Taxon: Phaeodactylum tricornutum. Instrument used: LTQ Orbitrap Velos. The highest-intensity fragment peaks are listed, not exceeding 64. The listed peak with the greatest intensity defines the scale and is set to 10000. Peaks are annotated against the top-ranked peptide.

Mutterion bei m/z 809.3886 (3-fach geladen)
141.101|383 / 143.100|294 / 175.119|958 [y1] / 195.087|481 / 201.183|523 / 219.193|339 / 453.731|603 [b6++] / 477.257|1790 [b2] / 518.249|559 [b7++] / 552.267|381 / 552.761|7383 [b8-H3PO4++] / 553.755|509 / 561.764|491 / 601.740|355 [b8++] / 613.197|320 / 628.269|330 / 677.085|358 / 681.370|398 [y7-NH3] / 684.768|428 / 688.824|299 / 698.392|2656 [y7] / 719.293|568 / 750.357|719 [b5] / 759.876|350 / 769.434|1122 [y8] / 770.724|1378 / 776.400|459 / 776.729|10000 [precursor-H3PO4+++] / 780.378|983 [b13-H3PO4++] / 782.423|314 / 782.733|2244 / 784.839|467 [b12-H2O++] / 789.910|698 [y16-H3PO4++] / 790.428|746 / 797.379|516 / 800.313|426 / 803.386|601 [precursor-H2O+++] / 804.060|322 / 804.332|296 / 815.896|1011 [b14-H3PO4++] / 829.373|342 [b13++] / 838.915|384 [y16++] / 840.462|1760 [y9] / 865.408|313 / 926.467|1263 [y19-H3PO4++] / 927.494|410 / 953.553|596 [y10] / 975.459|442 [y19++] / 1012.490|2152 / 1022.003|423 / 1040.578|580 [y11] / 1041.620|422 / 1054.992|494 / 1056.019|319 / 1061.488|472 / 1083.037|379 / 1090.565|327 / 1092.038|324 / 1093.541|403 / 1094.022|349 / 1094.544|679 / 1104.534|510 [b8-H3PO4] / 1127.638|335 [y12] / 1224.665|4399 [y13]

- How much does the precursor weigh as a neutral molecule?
  Result 2425.144 Da; calc: (m/z − 1.00728) × 3.

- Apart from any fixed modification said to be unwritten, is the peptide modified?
  Affirmative: an iTRAQ 8-plex tag on the N-terminus and phosphorylation on S8.

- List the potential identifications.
  [+304.2054]-GDTGDRES[+79.9663]PSSIAAPAAGQVR (confidence 99%)

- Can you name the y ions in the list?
  y1, y7, y8, y9, y10, y11, y12, y13, y16 and y19.

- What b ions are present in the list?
  b2, b5, b6, b7, b8 and b13.